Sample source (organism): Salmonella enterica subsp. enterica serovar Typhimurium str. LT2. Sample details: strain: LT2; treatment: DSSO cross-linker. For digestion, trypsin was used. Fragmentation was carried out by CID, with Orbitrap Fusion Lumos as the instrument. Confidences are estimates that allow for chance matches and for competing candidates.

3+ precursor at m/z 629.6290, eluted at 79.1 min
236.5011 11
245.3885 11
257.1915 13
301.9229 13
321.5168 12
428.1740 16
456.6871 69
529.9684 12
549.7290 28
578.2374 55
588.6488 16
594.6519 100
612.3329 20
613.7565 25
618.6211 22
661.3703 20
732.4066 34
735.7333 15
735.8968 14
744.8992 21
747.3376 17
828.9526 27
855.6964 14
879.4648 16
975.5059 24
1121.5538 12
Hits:
#1 LFTWLAGWGNM(+15.99)AM(+15.99)SGGR (0.90)
PTMs: oxidation on M11 and oxidation on M13 | Molecular formula: C84H123N23O23S2 | Calculated monoisotopic mass: 1885.8604 Da | Error: +2.5 ppm | Bond coverage: 5 of 16 | Residues whose order the peaks leave open: L1-L5, N10-R17
What each peak is:
428.17  y8²⁺
456.69  y9²⁺
549.73  y10²⁺
578.24  y11²⁺
613.76  y12²⁺
661.37  b5
732.41  b6
975.51  b8